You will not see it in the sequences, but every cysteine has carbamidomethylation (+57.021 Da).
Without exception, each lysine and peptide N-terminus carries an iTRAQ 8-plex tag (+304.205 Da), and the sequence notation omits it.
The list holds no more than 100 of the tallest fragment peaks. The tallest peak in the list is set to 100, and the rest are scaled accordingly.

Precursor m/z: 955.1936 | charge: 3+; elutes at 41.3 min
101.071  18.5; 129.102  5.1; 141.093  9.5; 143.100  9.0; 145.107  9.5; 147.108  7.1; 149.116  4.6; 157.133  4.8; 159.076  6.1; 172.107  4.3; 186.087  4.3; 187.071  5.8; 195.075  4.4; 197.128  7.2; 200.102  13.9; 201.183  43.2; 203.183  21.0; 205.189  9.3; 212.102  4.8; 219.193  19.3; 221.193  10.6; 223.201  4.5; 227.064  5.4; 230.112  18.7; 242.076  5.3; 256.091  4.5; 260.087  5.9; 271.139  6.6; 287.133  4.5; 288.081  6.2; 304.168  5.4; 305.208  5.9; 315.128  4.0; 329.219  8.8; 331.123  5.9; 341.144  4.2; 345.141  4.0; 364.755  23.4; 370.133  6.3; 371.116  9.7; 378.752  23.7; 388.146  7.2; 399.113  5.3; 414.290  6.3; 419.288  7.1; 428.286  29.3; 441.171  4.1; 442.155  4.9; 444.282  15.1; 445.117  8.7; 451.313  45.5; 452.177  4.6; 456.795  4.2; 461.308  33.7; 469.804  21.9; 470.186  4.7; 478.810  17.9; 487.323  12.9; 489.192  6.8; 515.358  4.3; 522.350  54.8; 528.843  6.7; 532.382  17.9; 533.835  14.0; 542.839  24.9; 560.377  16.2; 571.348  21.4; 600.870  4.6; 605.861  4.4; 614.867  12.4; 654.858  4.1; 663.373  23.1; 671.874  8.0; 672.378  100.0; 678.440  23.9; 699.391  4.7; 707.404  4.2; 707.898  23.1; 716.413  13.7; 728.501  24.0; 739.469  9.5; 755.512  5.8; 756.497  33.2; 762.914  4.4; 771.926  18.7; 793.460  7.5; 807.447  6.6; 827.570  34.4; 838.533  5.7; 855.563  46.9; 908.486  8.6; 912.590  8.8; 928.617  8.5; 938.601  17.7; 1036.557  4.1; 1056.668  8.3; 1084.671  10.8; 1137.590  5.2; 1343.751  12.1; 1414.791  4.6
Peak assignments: 672.38 b_10^2, 522.35 y_2, 855.56 b_5, 451.31 y_1, 827.57 a_5, 461.31 b_1, 756.50 b_4, 428.29 b_5^2, 542.84 b_7^2, 728.50 a_4, 678.44 y_4, 378.75 b_4^2, 663.37 b_10-H2O^2, 707.90 b_11^2, 469.80 b_6-H2O^2, 571.35 b_8^2, 771.93 b_12^2, 230.11 internal-TQ, 101.07 immonium Q, 478.81 b_6^2, 532.38 a_2, 938.60 b_6-H2O, 560.38 b_2, 533.84 b_7-H2O^2, 200.10 internal-AQ, 614.87 b_9^2, 1343.75 b_10, 1084.67 b_7, 739.47 b_4-NH3, 329.22 b_3^2, 908.49 y_6, 1056.67 a_7, 793.46 y_5, 388.15 internal-QGSD, 197.13 internal-VP, 807.45 b_13^2, 271.14 internal-AQA, 288.08 internal-DDG, 159.08 internal-DA-CO, 331.12 internal-GSDA, 305.21 tag ion, 260.09 internal-GSD, 187.07 internal-DA, 838.53 b_5-NH3, 242.08 internal-GSD-H2O, 1137.59 y_8, 212.10 internal-TQ-H2O, 699.39 b_11-NH3^2, 1414.79 b_11, 287.13 internal-TQG, 605.86 b_9-H2O^2, 762.91 b_12-H2O^2, 186.09 internal-QG, 172.11 internal-AQ-CO, 1036.56 y_7, 315.13 internal-DAQ, 345.14 internal-TQD
Hits:
* RVPVVTQGSDAQALTQDDGVAK, 99%
Elemental formula: C108[13C]14H207N35[15N]2O41
Calculated monoisotopic mass: 2862.5661 Da
Mass error: -2.5 ppm
Matched intensity: 71%
Bond coverage: 20 of 21
Protein match: Complement C3 (C3, P01026)
Location: 386-407
Neutral mass: 2862.559 Da
Residues the ladder does not order: G19-V20

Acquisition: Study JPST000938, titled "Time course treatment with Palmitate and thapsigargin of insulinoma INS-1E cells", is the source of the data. The sample derives from Rattus rattus. Sample conditions: material: INS-1E insulinoma cells; strain: INS-1E. Proteins were cut into peptides with trypsin. How were the spectra acquired? On LTQ Orbitrap Velos, using HCD.